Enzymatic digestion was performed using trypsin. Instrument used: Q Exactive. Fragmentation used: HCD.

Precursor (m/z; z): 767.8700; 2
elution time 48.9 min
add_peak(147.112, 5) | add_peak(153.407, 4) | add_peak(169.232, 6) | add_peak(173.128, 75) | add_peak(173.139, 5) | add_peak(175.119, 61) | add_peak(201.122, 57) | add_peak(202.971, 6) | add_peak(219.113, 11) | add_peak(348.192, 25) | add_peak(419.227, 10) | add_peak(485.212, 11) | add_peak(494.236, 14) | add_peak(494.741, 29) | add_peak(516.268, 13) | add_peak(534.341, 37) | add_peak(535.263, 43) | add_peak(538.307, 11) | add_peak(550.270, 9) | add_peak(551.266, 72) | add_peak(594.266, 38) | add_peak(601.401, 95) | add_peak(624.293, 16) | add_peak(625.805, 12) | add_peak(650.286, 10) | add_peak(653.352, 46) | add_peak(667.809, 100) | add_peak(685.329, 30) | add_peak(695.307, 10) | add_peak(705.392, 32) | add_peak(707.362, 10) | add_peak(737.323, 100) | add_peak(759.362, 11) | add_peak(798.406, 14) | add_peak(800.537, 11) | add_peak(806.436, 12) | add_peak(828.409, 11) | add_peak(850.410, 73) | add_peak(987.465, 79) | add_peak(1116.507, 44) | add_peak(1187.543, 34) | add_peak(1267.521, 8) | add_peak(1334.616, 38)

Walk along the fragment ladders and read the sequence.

The neutral mass calculated from the precursor m/z 767.8700 and charge 2+ is 1533.725 Da.

y ions in order from the C-terminus, measured from water plus a proton (19.018):
y1 175.119: +156.101 = R
y(n) 535.263: +360.144 = residues not identified by this step
y(n) 650.286: +115.023 = D
y(n) 737.323: +87.037 = S
y(n) 850.410: +113.087 = L/I
y(n) 987.465: +137.055 = H
y(n) 1116.507: +129.042 = E
y(n) 1187.543: +71.036 = A
y(n) 1334.616: +147.073 = F
What remains between the final y ion and the whole peptide (MH+)? 200.12 = tentatively L/I + S, or T + V, order unknown

Take a proton (1.007) as the start and read the b series from the N-terminus:
b2 201.122: +200.115 = tentatively L/I + S, or T + V, order unknown
b3 348.192: +147.070 = F
b4 419.227: +71.035 = A
b6 685.329: +266.102 = tentatively E + H, order unknown
b7 798.406: +113.077 = L/I

These steps get as far as <gap 200.115>FAEHLSD<gap 360.144>R, leaving the gaps open. L stands for leucine or isoleucine, which have the same mass.

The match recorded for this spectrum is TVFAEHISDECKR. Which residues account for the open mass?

Gap 200.115 -> TV (200.116)
Gap 360.144 -> ECK (360.147)
The whole peptide comes to 1533.725 Da, against 1533.725 measured.

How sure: 99%
Identified fragments:
173.13	a_2
175.12	y_1
201.12	b_2
219.11	FA internal
348.19	b_3
419.23	b_4
485.21	FAEH internal
494.24	y_8^2
535.26	y_4
650.29	y_5
667.81	y_11^2
685.33	b_6
737.32	y_6
759.36	prec-NH3^2
798.41	b_7
850.41	y_7
987.47	y_8
1116.51	y_9
1187.54	y_10
1334.62	y_11